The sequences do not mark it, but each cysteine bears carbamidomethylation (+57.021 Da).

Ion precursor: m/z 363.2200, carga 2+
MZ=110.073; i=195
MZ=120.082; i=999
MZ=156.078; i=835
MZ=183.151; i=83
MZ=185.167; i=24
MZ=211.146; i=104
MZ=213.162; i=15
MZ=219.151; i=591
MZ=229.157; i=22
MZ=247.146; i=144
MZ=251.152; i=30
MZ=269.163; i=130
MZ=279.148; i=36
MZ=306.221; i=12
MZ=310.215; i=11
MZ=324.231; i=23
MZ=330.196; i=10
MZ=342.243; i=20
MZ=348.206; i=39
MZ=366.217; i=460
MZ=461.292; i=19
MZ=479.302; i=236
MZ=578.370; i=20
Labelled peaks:
| m/z | ion |
|---|---|
| 156.078 | y1 |
| 269.163 | y2 |
| 366.217 | y3 |
| 479.302 | y4 |
| 578.370 | y5 |
| 247.146 | b2 |
| 251.152 | y2-H2O |
| 348.206 | y3-H2O |
| 461.292 | y4-H2O |
| 219.151 | a2 |
| 183.151 | int(IP-CO) |
| 185.167 | int(VI-CO) |
| 211.146 | int(IP) |
| 213.162 | int(VI) |
| 310.215 | int(VIP) |
| 324.231 | int(IPL) |
| 110.073 | H immonium |
| 120.082 | F immonium |
Possible identities:
1. FVIPLH [probable]
Molecular formula: C37H56N8O7; Monoisotopic mass: 724.4272 Da; Precursor mass error: -2.4 ppm; Cleavages seen: 5 of 5; Residues the ladder does not order: none

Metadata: The sample was prepared from Homo sapiens. Fragmentation was carried out by HCD.